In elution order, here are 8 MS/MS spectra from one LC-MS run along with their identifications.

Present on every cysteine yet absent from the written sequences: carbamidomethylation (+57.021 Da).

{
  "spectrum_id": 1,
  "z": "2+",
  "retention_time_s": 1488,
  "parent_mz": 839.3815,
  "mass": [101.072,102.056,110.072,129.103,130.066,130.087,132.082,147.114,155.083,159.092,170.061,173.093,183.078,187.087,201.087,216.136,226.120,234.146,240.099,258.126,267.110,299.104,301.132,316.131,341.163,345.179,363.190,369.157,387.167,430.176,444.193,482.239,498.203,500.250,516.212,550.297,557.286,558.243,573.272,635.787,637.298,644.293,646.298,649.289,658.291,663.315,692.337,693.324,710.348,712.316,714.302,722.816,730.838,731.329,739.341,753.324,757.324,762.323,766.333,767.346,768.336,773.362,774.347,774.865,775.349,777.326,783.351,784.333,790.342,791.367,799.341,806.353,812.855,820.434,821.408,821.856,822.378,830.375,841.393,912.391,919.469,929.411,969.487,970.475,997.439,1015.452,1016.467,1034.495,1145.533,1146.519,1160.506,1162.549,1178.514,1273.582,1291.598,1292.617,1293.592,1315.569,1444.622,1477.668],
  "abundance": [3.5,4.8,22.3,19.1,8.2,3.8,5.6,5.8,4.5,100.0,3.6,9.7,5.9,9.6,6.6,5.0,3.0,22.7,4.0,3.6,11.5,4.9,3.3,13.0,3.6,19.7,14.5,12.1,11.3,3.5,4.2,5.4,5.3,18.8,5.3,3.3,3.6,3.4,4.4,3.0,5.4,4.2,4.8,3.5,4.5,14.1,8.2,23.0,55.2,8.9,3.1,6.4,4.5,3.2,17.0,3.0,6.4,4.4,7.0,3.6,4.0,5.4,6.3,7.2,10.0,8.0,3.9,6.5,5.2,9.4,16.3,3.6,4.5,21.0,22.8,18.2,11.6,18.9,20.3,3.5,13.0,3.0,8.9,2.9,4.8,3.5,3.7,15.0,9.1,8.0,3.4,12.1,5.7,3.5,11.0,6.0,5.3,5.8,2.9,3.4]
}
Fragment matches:
159.092	W immonium
234.146	y2
110.072	H immonium
345.179	y3-H2O
129.103	y1-H2O
830.375	precursor-H2O++
500.250	y4
739.341	y11++
1034.495	y8
363.190	y3
663.315	y5
316.131	WE internal
919.469	y7
369.157	b3-H2O
1162.549	y9
267.110	HE internal
387.167	b3
1291.598	y10
173.093	a2
791.367	y6
1145.533	y9-NH3
774.865	y12++
766.333	b12++
201.087	b2
757.324	b12-H2O++
722.816	b11++
774.347	y6-NH3
183.078	b2-H2O
147.114	y1
1315.569	b10
1178.514	b9
637.298	y10-H2O++
773.362	y6-H2O
482.239	y4-H2O
498.203	b4-H2O
516.212	b4
216.136	y2-H2O
646.298	y10++
997.439	b8-H2O
102.056	a1
658.291	b10++
730.838	y11-NH3++
573.272	y9-NH3++
444.193	WEQ internal
130.087	y1-NH3
557.286	KQYH internal
258.126	AW internal
649.289	b10-H2O++
430.176	YHE internal
101.072	Q immonium
1015.452	b8
1273.582	y10-H2O
1160.506	b9-H2O
1477.668	y11
301.132	YH internal
714.302	b11-NH3++
1444.622	b11
Candidates: {"EAWEQDKQYHESK": "99%"}
Mass error: +3.2 ppm
From protein: Mss51p (MSS51, A0A1D8PU44)
Measured neutral mass: 1676.748 Da
Order not fixed by the main ion series: none

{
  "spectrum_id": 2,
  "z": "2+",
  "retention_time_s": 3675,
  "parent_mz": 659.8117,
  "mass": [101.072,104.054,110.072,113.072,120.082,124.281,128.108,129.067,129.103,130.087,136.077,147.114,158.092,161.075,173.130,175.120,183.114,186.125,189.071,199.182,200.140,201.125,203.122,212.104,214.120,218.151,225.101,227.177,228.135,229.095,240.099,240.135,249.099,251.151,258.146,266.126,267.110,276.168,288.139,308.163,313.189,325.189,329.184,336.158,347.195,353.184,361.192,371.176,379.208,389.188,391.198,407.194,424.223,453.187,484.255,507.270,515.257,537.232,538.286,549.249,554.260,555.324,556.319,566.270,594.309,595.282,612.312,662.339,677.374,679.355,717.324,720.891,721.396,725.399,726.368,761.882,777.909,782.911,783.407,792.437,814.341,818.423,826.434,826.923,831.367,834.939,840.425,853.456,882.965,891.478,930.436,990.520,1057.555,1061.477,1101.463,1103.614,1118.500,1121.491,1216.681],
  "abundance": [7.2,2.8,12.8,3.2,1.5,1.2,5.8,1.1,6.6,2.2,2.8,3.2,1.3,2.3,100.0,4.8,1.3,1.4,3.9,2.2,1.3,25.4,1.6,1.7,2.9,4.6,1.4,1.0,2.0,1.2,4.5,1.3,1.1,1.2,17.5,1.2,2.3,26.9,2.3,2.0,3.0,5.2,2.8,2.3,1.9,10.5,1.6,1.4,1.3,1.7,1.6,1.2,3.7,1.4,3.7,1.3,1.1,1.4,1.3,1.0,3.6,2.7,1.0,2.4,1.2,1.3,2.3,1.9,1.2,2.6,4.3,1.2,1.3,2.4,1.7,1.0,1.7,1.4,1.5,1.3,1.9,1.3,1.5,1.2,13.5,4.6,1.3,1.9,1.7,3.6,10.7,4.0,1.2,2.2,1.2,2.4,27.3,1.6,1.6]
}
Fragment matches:
173.130	a2
1118.500	y9
276.168	y2
201.125	b2
258.146	b3
831.367	y6
930.436	y7
175.120	y1
717.324	y5
189.071	GM internal
554.260	y4
214.120	VN internal
104.054	M immonium
136.077	Y immonium
161.075	GM-CO internal
288.139	VGM internal
1061.477	y8
814.341	y6-NH3
389.188	b4
361.192	a4
391.198	y3
371.176	b4-H2O
186.125	VN-CO internal
537.232	y4-NH3
240.135	b3-H2O
183.114	b2-H2O
158.092	y1-NH3
1101.463	y9-NH3
Candidates: {"TVGMVNYYDTR": "99%"}
Mass error: +4.9 ppm
From protein: M-AAA protease subunit (CAALFM_C200700WA, Q5AD10)
Measured neutral mass: 1317.609 Da
Order not fixed by the main ion series: T1-V2

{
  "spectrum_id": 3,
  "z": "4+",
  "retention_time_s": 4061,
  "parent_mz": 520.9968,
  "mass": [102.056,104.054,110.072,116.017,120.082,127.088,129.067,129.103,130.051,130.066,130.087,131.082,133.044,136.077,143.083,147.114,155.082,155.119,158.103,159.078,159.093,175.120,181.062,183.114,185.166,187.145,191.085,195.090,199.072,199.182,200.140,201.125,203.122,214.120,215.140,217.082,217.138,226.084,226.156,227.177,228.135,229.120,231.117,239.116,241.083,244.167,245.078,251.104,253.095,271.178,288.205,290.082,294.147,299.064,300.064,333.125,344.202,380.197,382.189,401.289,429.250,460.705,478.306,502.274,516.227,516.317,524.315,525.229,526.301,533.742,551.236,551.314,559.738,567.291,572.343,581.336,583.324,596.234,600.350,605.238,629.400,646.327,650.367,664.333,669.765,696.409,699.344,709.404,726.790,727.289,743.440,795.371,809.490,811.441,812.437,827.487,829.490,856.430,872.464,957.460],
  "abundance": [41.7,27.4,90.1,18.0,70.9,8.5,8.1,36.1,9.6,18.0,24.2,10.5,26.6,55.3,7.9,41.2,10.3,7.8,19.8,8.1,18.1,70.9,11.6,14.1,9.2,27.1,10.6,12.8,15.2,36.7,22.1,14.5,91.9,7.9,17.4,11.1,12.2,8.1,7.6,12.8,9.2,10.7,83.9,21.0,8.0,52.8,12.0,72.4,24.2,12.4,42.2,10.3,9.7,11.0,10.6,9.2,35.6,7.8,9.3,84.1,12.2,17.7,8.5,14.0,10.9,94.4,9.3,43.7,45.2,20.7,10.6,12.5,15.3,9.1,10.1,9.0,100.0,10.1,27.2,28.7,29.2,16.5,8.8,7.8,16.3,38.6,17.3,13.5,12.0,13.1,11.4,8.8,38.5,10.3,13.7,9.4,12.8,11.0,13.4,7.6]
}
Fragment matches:
516.317	y4
110.072	H immonium
401.289	y3
175.120	y1
525.229	b8++
288.205	y2
102.056	E immonium
629.400	y5
605.238	b9++
133.044	C(cam) immonium
253.095	b2
159.093	W immonium
460.705	b7++
669.765	b10++
727.289	b11++ isotope
271.178	y2-NH3
726.790	b11++
743.440	y6
516.227	b8-H2O++
596.234	b9-H2O++
Candidates: {"HDKHSWEECENLDLIR": "99%"}
Mass error: +7.1 ppm
From protein: Uncharacterized protein (CAALFM_C105180CA, A0A1D8PDI3)
Measured neutral mass: 2079.958 Da
Order not fixed by the main ion series: H1-D2, K3-E7

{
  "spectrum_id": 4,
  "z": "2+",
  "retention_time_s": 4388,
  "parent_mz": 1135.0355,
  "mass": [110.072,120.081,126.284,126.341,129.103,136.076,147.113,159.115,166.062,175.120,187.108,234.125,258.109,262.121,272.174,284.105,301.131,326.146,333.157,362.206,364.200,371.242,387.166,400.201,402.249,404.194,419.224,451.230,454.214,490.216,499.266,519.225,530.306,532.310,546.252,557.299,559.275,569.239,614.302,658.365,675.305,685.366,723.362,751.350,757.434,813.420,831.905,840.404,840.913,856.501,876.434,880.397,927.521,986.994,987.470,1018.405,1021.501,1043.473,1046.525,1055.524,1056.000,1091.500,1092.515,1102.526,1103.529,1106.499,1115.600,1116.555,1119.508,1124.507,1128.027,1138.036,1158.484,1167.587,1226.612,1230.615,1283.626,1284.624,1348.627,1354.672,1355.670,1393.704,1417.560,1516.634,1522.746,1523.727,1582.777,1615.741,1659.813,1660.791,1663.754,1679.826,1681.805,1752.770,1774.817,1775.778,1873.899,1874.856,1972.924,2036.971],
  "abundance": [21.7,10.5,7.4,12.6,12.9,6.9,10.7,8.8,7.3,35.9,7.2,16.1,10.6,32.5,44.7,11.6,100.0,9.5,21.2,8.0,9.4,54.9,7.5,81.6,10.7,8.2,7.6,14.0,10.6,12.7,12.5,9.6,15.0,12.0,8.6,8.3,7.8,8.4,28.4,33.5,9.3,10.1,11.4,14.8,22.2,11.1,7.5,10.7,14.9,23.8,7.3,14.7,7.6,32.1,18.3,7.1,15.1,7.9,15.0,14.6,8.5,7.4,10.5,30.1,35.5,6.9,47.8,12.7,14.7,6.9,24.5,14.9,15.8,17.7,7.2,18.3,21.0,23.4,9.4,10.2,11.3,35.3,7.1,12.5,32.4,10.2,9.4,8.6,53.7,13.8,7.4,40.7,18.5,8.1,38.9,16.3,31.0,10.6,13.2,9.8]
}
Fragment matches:
371.242	y3
1679.826	y16
175.120	y1
262.121	b2
1284.624	y12 isotope
333.157	b3
1283.626	y12
234.125	a2
840.913	y16++ isotope
1355.670	y13 isotope
813.420	y7
840.404	y16++
120.081	F immonium
1354.672	y13
685.366	y6
519.225	b5
1582.777	y15
557.299	y5
404.194	b4
1043.473	b11
387.166	b4-NH3
831.905	y16-NH3++
1226.612	y11
Candidates: {"NFAADAPNNAGGNEIQQADPVR": "99%"}
Mass error: +2.0 ppm
From protein: RING-type E3 ubiquitin transferase (DOA10, A0A1D8PR66)
Measured neutral mass: 2268.056 Da
Order not fixed by the main ion series: N1-F2, G12-I15, A18-D19, P20-V21

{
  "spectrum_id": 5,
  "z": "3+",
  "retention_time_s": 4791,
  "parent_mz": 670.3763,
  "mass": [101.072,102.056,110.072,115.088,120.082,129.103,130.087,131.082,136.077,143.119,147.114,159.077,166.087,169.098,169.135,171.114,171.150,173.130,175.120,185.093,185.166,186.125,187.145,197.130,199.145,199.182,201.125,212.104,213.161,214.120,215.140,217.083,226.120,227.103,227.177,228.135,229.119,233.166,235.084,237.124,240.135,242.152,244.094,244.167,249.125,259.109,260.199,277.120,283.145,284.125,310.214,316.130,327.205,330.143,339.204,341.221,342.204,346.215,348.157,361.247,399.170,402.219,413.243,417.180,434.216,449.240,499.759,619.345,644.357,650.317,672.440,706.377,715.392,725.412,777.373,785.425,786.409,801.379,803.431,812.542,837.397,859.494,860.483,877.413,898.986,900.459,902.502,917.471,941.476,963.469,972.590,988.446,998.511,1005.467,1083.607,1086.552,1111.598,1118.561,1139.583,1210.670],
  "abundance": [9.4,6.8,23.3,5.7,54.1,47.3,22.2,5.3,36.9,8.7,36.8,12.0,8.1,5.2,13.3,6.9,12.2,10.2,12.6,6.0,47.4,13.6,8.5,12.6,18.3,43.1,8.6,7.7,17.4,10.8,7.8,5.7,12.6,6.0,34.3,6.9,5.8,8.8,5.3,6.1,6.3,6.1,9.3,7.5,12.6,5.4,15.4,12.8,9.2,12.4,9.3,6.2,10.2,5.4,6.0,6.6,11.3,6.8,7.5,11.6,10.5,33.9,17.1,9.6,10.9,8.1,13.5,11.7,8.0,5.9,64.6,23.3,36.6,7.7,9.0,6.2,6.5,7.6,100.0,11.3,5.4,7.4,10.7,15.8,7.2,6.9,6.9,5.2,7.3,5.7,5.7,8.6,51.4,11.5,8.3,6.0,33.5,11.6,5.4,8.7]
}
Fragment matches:
120.082	F immonium
185.166	a2
129.103	y1-H2O
147.114	y1
110.072	H immonium
130.087	y1-NH3
213.161	b2
413.243	b4
260.199	y2
361.247	y3
342.204	b3
101.072	Q immonium
725.412	y13++
898.986	y16++
102.056	E immonium
Candidates: {"LVEAFHAGDEKPQLITLK": "90%"}
Mass error: +3.9 ppm
From protein: GTPase-activating protein (RNA1, A0A1D8PJD7)
Measured neutral mass: 2008.107 Da
Order not fixed by the main ion series: L1-V2, H6-I15

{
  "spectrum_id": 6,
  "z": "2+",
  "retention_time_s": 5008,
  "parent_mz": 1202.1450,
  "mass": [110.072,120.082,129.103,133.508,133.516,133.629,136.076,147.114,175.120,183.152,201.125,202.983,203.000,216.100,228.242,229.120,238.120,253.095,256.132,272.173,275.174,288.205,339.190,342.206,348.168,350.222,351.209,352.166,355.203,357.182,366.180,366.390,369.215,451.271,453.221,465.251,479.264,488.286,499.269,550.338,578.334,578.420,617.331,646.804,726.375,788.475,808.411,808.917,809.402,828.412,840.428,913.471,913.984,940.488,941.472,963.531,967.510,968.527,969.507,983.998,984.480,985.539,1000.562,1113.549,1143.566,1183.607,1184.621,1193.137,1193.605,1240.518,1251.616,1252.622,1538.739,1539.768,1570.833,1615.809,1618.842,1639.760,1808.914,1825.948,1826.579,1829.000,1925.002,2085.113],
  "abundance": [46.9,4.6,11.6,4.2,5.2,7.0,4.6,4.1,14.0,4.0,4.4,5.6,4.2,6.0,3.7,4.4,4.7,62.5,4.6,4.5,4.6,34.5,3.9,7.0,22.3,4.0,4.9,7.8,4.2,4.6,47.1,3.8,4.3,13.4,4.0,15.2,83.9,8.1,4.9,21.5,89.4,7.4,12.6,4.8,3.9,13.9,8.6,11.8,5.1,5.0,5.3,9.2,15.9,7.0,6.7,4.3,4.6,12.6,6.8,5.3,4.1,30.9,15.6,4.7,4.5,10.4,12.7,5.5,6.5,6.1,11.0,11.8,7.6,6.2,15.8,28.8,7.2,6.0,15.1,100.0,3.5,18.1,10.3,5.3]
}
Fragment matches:
1825.948	y16
578.334	b5
479.264	b4
253.095	b2
366.180	b3
110.072	H immonium
288.205	y2
1615.809	y14
348.168	b3-H2O
550.338	a5
1000.562	y8
1808.914	y16-NH3
175.120	y1
788.475	b7
451.271	a4
808.917	y14++ isotope
1925.002	y17
913.471	y16++
808.411	y14++
342.206	DLL internal
216.100	NT internal
1193.137	precursor-H2O++
499.269	y4-H2O
229.120	DL internal
201.125	DL-CO internal
Candidates: {"HDLLVPLPSNTTDKNQINDLR": "90%"}
Mass error: +8.3 ppm
From protein: Proteasome regulatory particle lid subunit (RPN12, Q59SD0)
Measured neutral mass: 2402.275 Da
Order not fixed by the main ion series: H1-D2, P6-L7, P8-D13, K14-D19

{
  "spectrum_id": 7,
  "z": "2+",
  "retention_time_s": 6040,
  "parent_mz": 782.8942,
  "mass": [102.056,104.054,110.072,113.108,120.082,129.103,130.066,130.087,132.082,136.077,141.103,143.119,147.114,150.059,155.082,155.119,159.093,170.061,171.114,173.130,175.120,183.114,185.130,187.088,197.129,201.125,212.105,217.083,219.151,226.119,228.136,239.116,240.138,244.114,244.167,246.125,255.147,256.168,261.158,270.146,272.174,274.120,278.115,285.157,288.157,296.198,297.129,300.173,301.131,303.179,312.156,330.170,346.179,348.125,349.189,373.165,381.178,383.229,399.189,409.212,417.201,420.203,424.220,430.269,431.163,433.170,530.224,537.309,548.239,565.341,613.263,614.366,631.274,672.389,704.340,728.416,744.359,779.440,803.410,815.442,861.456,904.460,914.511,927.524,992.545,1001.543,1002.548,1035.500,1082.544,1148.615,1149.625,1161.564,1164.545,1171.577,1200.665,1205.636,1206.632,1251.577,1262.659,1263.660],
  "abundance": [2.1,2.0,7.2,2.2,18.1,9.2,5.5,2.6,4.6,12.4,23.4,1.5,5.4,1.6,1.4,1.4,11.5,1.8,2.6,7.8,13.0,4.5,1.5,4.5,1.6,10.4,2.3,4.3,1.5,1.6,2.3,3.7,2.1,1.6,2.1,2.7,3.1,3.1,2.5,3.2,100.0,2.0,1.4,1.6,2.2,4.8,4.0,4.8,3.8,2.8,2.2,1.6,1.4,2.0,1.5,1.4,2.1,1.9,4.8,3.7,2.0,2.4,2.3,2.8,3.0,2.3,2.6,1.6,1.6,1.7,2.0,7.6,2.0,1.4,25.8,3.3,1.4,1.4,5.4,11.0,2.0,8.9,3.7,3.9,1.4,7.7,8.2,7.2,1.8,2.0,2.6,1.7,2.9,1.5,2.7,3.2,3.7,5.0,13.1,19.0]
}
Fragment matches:
272.174	y2
704.340	y6
175.120	y1
136.077	Y immonium
201.125	b2
904.460	y8
173.130	a2
1035.500	y9
803.410	y7
1251.577	y11
296.198	b3-H2O
183.114	b2-H2O
217.083	SE internal
270.146	SLS-H2O internal
255.147	y2-NH3
1164.545	y10
288.157	SLS internal
312.156	LSE-H2O internal
102.056	E immonium
417.201	SLSE internal
104.054	M immonium
348.125	SEM internal
383.229	b4-H2O
330.170	LSE internal
197.129	VP internal
744.359	b7-H2O
Candidates: {"ISLSEMTVPYGDPR": "99%"}
Mass error: +8.7 ppm
From protein: Amine oxidase (AMO2, Q59KV5)
Measured neutral mass: 1563.774 Da
Order not fixed by the main ion series: I1-S2, P9-D12

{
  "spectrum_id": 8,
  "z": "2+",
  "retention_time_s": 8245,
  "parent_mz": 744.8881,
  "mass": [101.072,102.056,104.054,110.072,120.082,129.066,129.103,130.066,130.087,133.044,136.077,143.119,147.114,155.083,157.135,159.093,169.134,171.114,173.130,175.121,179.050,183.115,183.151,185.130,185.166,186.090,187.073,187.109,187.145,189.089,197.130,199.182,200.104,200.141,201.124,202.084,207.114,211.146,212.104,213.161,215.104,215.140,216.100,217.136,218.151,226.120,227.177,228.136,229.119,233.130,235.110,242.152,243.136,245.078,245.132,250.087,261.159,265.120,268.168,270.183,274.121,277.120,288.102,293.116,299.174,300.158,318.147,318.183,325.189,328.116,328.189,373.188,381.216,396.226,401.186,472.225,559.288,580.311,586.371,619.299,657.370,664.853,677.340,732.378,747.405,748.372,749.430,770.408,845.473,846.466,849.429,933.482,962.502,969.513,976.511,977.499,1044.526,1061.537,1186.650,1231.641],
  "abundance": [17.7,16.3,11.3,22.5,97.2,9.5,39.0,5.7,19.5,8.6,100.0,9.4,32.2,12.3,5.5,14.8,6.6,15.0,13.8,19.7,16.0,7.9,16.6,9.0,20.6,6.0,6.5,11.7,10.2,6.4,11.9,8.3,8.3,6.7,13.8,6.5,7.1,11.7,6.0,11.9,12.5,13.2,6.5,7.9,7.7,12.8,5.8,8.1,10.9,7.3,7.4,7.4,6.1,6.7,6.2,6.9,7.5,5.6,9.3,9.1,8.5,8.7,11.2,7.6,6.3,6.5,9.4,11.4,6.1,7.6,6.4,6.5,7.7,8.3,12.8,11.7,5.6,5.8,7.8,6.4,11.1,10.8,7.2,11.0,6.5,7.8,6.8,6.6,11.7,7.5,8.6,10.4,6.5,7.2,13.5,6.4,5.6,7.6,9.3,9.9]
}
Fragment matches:
129.103	y1-H2O
147.114	y1
130.087	y1-NH3
102.056	E immonium
976.511	y8
845.473	y7
104.054	M immonium
732.378	y6
1186.650	y10
619.299	y5
189.089	b2
Candidates: {"TSNPLMLIDEIDK": "90%"}
Mass error: +5.0 ppm
From protein: Lon protease homolog, mitochondrial (PIM1, Q5A6N1)
Measured neutral mass: 1487.762 Da
Order not fixed by the main ion series: T1-S2, P4-L5, D9-D12

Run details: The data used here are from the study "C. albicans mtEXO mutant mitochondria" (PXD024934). The origin of the sample is Candida albicans. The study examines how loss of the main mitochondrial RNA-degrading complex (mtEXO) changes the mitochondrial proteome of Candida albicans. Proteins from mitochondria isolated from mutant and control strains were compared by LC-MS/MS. Sample conditions: material: isolated mitochondria; extract: FASP trypsin digest. The protease here was trypsin. Instrument: LTQ Orbitrap Elite, HCD.